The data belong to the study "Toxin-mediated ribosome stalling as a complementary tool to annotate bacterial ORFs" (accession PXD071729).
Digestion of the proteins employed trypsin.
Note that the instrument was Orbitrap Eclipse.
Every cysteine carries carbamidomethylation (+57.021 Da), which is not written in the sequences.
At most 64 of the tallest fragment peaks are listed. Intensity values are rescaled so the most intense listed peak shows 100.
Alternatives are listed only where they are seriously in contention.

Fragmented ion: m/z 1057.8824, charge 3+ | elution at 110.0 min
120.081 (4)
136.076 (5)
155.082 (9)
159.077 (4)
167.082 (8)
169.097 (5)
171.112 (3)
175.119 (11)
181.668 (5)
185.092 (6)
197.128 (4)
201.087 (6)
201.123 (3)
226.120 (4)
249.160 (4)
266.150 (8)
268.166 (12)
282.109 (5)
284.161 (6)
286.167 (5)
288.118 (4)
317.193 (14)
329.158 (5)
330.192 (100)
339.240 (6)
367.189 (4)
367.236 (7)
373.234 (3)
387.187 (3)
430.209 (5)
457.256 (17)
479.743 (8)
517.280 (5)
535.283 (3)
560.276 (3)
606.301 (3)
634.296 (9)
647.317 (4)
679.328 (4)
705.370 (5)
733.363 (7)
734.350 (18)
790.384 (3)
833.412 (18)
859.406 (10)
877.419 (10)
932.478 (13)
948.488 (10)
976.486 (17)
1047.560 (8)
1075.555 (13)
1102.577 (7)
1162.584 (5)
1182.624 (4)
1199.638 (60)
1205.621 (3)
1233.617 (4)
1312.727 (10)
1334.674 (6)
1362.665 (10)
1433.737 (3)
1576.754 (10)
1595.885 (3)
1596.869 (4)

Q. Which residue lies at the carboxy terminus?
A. Arginine, symbol R.

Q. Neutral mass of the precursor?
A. Result 3170.625 Da; calc: (m/z − 1.00728) × 3.

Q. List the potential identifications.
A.
* RGDSAFVGSVVSAEVDPSVLPGLVVSSQDAAR, near certain

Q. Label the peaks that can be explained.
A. y1 (175.12), y3 (317.19), y5 (560.28), y6 (647.32), y7 (734.35), y8 (833.41), y9 (932.48), y11 (1102.58), y12 (1199.64), y13 (1312.73), y16 (1595.89), b3 (329.16), b6 (634.30), b7 (733.36), b7++ (367.19), b8 (790.38), b9 (877.42), b10 (976.49), b11 (1075.56), b12 (1162.58), b13 (1233.62), b14 (1362.67), b16 (1576.75), y12-NH3 (1182.62), y27-NH3++ (1334.67), b8-NH3++ (387.19), b9-H2O (859.41), b9-H2O++ (430.21), b10-H2O++ (479.74), a6 (606.30), a7 (705.37), a10 (948.49), a11 (1047.56), a13 (1205.62), int. PG (155.08), int. SA (159.08), int. PS-H2O (167.08), int. GL (171.11), int. PS (185.09), int. AE (201.09), int. PSV-H2O (266.15), int. LPG (268.17), int. PSV (284.16), int. SAE (288.12), int. VLPG (367.24), imm F (120.08)

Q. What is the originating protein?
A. Conserved protein (Rv2314c, P71898), residues 62 to 93.

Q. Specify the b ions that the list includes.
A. b3, b6, b7, b8, b9, b10, b11, b12, b13, b14 and b16.

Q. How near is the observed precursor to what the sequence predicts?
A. Calculated m/z: 1057.8809; error: +1.4 ppm.